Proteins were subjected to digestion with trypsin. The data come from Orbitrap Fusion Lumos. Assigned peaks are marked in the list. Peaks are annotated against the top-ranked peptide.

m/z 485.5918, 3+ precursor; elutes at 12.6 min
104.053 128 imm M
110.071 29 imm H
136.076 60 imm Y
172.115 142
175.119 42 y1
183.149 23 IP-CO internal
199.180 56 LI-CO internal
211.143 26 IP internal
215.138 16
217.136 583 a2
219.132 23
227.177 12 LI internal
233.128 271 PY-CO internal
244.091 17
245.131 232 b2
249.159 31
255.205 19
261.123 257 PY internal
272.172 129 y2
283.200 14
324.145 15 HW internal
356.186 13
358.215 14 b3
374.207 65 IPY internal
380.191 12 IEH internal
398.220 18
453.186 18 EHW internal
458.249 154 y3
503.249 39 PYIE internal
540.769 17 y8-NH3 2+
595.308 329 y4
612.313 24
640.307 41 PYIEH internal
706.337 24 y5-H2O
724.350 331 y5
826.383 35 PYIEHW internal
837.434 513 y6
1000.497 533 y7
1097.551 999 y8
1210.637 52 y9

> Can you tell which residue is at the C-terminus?
Arginine, written R.

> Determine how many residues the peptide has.
The peptide has 11 residues.

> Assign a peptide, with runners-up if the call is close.
MLIPYIEHWPR
Confidence: 99%

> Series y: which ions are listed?
y1, y2, y3, y4, y5, y6, y7, y8 and y9.

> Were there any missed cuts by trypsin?
None.

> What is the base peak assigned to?
m/z 1097.551, ion y8, the last 8 residues (PYIEHWPR), charge 1+.

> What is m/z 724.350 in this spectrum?
Ion y5 is the peak at m/z 724.350: the last 5 residues (EHWPR), charge 1+.